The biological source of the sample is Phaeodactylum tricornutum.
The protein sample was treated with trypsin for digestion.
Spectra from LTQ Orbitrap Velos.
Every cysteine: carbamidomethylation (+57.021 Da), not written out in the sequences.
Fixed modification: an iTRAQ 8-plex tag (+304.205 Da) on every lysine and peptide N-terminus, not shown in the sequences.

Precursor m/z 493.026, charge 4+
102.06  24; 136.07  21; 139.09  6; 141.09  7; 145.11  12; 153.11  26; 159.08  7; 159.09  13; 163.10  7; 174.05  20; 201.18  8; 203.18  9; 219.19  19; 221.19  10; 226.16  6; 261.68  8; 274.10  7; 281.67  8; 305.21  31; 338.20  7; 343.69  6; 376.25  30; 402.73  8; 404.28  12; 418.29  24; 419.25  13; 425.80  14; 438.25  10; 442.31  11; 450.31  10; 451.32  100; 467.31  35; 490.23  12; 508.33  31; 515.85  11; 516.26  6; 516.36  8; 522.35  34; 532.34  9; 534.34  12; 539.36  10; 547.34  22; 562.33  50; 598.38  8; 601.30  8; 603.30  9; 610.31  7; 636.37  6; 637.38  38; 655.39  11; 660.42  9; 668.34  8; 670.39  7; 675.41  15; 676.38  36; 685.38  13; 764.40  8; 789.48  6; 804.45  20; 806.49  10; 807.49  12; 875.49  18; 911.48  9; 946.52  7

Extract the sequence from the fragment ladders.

The uncharged mass of the precursor at m/z 493.026 (4+) is 1968.075 Da.

The y ladder begins at 19.018 (water plus a proton) and is read from the C-terminus:
y1 451.32: +432.30 = K(+304.21)
y2 522.35: +71.03 = A
y3 637.38: +115.03 = D
y5 807.49: +170.11 = a gap that may be A + V, or G + L/I (this step gives no order)
From the last y ion up to MH+: 1161.59 = a stretch that the mass alone does not identify

Series: b; read from: N-terminus; start: a proton (1.007):
b1 376.25: +375.24 = A with the terminal +304.21
b2 562.33: +186.08 = W
b3 675.41: +113.08 = L/I
b4 804.45: +129.04 = E
b5 875.49: +71.04 = A
b6 946.52: +71.03 = A

Joining the ladders at b 946.52 and y 807.49: 216.08 = a gap that may be D + T, or E + S (this step gives no order)

Together the steps give AWLEAA[216.08][170.11]DAK, with each open stretch written as its mass. I and L are not distinguished.

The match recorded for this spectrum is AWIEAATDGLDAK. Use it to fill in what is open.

- TD: calculated 216.075, observed 216.08
- GL: calculated 170.106, observed 170.11
Its calculated mass is 1968.078 Da, and the precursor gives 1968.075.

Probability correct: 99%
Ions assigned: 451.32 y1; 226.16 y1++; 522.35 y2; 261.68 y2++; 637.38 y3; 807.49 y5; 376.25 b1; 562.33 b2; 675.41 b3; 804.45 b4; 875.49 b5; 946.52 b6; 789.48 y5-H2O; 534.34 a2; 274.10 internal TDG; 102.06 Imm-E; 159.09 Imm-W; 305.21 cleaved tag